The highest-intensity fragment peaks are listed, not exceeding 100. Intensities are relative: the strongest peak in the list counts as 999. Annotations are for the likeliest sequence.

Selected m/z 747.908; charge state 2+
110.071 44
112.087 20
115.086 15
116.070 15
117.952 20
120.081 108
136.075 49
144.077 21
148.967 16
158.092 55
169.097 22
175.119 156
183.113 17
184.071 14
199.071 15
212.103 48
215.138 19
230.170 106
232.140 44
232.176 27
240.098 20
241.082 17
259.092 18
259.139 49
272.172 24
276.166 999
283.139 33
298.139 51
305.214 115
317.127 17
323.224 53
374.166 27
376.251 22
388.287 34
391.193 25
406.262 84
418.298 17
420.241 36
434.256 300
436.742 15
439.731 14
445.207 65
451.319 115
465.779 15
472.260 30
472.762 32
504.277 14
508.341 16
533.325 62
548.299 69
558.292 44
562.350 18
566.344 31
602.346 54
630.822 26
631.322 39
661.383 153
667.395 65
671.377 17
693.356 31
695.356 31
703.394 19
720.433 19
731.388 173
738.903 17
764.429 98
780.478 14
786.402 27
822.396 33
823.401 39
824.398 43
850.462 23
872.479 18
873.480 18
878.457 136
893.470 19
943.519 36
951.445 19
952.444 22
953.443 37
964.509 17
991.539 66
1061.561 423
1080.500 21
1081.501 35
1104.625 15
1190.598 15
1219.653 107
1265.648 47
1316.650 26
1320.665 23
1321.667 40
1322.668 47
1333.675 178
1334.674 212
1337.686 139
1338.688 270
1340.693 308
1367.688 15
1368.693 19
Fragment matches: 112.087 [immonium R-NH3]; 120.081 [immonium F]; 158.092 [y1-NH3]; 169.097 [int(PA)]; 175.119 [y1]; 259.139 [y2-NH3]; 276.166 [y2]; 298.139 [int(PAE)]; 305.214 [intact tag]; 374.166 [y3-NH3]; 391.193 [y3]; 406.262 [a1]; 434.256 [b1]; 445.207 [int(PAEF)]; 504.277 [y4]; 558.292 [int(PAEFI)]; 602.346 [b3]; 671.377 [int(PAEFII)]; 703.394 [a4]; 731.388 [b4]; 738.903 [precursor-H2O^2+]; 764.429 [y6]; 850.462 [a5]; 878.457 [b5]; 893.470 [y7]; 964.509 [y8]; 991.539 [b6]; 1061.561 [y9]; 1104.625 [b7]; 1219.653 [b8]
Plausible peptides:
1. (tmtpro)-EPAEFIIDTR	confident
Source protein: Filamin-A (FLNA, P21333); Position in protein: 2064-2073; Taxon: Homo sapiens; Cleavage: one end was not made by the enzyme; Stretches of unproven order: none

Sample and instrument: The origin of the sample is Homo sapiens. Digestion of the proteins employed trypsin. The peptide ions were fragmented by HCD; the mass spectrometer was Orbitrap Exploris 480.